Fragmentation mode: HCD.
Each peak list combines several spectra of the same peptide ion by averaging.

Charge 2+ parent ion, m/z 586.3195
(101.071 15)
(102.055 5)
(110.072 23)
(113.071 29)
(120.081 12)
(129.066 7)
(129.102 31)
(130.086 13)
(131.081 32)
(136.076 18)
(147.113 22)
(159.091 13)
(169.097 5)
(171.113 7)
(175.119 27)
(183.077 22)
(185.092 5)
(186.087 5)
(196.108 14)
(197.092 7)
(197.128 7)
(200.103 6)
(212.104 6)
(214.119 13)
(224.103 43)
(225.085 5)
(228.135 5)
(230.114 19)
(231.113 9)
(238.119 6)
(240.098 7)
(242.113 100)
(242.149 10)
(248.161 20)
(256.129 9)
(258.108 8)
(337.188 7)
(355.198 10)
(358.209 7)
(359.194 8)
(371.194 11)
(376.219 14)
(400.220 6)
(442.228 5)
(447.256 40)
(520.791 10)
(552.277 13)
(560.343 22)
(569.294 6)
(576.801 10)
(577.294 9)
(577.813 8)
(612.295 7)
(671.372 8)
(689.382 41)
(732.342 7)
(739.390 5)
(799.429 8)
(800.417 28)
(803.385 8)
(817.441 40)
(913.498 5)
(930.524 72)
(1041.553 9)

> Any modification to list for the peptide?
Yes, the following: acetylation on the N-terminus.

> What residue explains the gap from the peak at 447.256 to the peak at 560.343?
The spacing of 113.087 matches leucine or isoleucine (L/I), whose residue mass is 113.084.

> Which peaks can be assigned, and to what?
147.11 -> y1; 248.16 -> y2; 376.22 -> y3; 447.26 -> y4; 560.34 -> y5; 689.38 -> y6; 817.44 -> y7; 930.52 -> y8; 242.11 -> b2; 355.20 -> b3; 612.30 -> b5; 129.10 -> y1-H2O; 130.09 -> y1-NH3; 358.21 -> y3-H2O; 359.19 -> y3-NH3; 671.37 -> y6-H2O; 799.43 -> y7-H2O; 800.42 -> y7-NH3; 400.22 -> y7-H2O^2; 913.50 -> y8-NH3; 1041.55 -> y9-NH3; 520.79 -> y9-H2O^2; 224.10 -> b2-H2O; 225.09 -> b2-NH3; 337.19 -> b3-H2O; 214.12 -> a2; 200.10 -> internal AQ; 212.10 -> internal QT-H2O; 230.11 -> internal QT; 240.10 -> internal QE-H2O; 242.15 -> internal QL; 258.11 -> internal QE; 371.19 -> internal LQE; 442.23 -> internal QEIA; 101.07 -> Q immonium; 102.06 -> E immonium

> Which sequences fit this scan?
[Acetyl]-AQLQEIAQTK
Match confidence: very strong, 99%

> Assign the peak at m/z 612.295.
m/z 612.295 = b5; the first 5 residues (AQLQE), charge 1+.

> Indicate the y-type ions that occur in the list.
y1, y2, y3, y4, y5, y6, y7 and y8.